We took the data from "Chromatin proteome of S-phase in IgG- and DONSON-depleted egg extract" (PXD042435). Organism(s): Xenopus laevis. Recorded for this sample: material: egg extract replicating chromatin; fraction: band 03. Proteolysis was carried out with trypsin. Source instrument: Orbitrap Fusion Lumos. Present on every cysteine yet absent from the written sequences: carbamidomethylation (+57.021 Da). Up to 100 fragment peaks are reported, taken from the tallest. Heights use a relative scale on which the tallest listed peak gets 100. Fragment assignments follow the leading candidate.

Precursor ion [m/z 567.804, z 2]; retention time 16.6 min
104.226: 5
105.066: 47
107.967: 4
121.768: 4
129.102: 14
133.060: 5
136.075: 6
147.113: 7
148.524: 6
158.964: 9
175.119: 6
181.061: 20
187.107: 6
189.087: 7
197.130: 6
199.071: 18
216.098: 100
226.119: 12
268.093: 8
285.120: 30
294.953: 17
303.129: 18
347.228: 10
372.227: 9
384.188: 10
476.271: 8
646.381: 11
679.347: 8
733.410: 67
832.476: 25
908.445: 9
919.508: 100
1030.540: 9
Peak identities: {"129.102": "y1-18", "147.113": "y1", "187.107": "internal-SV", "199.071": "b2-17", "216.098": "b2", "285.120": "b3-18", "303.129": "b3", "347.228": "y3", "384.188": "b4-18", "476.271": "y4", "646.381": "y6", "733.410": "y7", "832.476": "y8", "919.508": "y9", "1030.540": "y10-17"}
Candidate sequences:
1. SQSVSAVESLK 99%
Modified residues: none
Chemical formula: C47H83N13O19
Explained intensity: 70%
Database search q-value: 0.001
Residues whose order the peaks leave open: S1-Q2, A6-V7, S9-L10